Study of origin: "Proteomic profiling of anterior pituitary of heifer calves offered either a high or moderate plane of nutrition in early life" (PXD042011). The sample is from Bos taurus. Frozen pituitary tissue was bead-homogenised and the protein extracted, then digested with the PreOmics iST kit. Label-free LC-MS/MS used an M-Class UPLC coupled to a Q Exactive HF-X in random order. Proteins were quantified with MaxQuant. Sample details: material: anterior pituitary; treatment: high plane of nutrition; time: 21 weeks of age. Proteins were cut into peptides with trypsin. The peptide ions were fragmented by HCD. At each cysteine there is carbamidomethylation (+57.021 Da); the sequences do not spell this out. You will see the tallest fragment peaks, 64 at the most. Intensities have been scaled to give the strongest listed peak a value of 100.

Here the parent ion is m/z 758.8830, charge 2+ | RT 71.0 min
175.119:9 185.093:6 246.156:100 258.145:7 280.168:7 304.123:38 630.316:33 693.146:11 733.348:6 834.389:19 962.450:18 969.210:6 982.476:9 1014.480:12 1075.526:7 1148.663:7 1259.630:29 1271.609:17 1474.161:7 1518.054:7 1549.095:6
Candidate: SGLPSLQTKDEDAR
How sure: confident, 99%
Other possibilities: nothing close
Modifications: none | Elemental formula: C62H105N19O25 | Calculated monoisotopic mass: 1515.7529 Da | Explained intensity: 70% | Cleavages seen: 7 of 13 | Neutral mass: 1515.751 Da
Annotation: 175.12 = y1; 185.09 = int. PS; 246.16 = y2; 258.15 = b3; 630.32 = y11^2+; 733.35 = y6; 834.39 = y7; 962.45 = y8; 1075.53 = y9; 1259.63 = y11; 1271.61 = b12